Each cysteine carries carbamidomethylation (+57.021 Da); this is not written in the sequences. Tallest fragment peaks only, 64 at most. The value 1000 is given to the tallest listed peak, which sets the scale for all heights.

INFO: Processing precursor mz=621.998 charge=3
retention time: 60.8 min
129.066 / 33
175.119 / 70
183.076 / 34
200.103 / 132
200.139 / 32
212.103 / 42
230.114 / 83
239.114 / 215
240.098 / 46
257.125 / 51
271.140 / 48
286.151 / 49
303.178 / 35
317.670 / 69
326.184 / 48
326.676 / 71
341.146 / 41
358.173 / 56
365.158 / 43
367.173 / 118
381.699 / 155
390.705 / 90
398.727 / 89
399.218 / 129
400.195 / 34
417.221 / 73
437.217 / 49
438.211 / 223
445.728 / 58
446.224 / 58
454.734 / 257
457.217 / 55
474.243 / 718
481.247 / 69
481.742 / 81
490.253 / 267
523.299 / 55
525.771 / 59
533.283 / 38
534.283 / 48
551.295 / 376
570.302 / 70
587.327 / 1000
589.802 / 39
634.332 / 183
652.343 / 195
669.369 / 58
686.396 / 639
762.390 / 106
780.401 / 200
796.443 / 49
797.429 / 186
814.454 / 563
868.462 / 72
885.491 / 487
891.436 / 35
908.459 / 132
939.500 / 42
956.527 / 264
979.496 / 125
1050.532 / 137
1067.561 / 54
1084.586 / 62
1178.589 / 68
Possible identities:
- THQALTQQAAQVIGNQR: 99%
Modifications: none | Elemental formula: C77H130N28O26 | Share of listed intensity explained: 95% | Bond coverage: 15 of 16 | From protein: PspA protein (pspA, P9WHP5) | Species: Mycobacterium tuberculosis | Observed mass: 1862.972 Da
Identified fragments:
175.119: y1
303.178: y2
417.221: y3
474.243: y4
587.327: y5
686.396: y6
814.454: y7
885.491: y8
956.527: y9
1084.586: y10
239.114: b2
367.173: b3
438.211: b4
551.295: b5
652.343: b6
326.676: b6^2
780.401: b7
390.705: b7^2
908.459: b8
454.734: b8^2
979.496: b9
490.253: b9^2
1050.532: b10
525.771: b10^2
1178.589: b11
589.802: b11^2
286.151: y2-NH3
400.195: y3-NH3
457.217: y4-NH3
570.302: y5-NH3
669.369: y6-NH3
797.429: y7-NH3
399.218: y7-NH3^2
868.462: y8-NH3
939.500: y9-NH3
1067.561: y10-NH3
534.283: y10-NH3^2
533.283: b5-H2O
634.332: b6-H2O
317.670: b6-H2O^2
762.390: b7-H2O
381.699: b7-H2O^2
891.436: b8-NH3
445.728: b8-H2O^2
446.224: b8-NH3^2
481.247: b9-H2O^2
481.742: b9-NH3^2
523.299: a5
200.103: internal QA
212.103: internal TQ-H2O
230.114: internal TQ
257.125: internal QQ
271.140: internal QAA
358.173: internal TQQ

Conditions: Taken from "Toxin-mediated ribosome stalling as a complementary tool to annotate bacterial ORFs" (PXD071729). The sample originates from Mycobacterium tuberculosis H37Rv. Proteins were proteolysed with trypsin. Which instrument? Orbitrap Eclipse.